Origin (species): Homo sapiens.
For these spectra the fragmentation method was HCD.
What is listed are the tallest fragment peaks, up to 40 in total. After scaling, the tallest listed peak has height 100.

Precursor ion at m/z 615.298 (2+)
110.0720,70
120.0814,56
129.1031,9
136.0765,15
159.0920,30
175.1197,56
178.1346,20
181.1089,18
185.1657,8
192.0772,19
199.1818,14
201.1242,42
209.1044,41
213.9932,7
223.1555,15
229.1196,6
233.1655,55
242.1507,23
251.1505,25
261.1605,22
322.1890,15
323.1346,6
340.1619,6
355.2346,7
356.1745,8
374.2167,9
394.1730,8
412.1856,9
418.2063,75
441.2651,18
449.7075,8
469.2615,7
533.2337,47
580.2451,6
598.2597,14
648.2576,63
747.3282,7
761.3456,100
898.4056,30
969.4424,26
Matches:
- LFAHLDDNER	99%
Theoretical neutral mass: 1228.5836 Da; Share of listed intensity explained: 79%; Bonds covered: 7 of 9; Source protein: cAMP-dependent protein kinase type I-beta regulatory subunit (PRKAR1B, P31321); Position in protein: 137-146; Species: Homo sapiens; Observed mass: 1228.581 Da
Peak assignments: 110.0720 -> immonium H | 120.0814 -> immonium F | 175.1197 -> y1 | 181.1089 -> internal AH-CO | 201.1242 -> internal LD-CO | 209.1044 -> internal AH | 223.1555 -> internal HL-CO | 229.1196 -> internal LD | 233.1655 -> a2 | 251.1505 -> internal HL | 261.1605 -> b2 | 322.1890 -> internal AHL | 356.1745 -> internal FAH | 418.2063 -> y3 | 441.2651 -> a4 | 449.7075 -> y7²⁺ | 469.2615 -> b4 | 533.2337 -> y4 | 648.2576 -> y5 | 761.3456 -> y6 | 898.4056 -> y7 | 969.4424 -> y8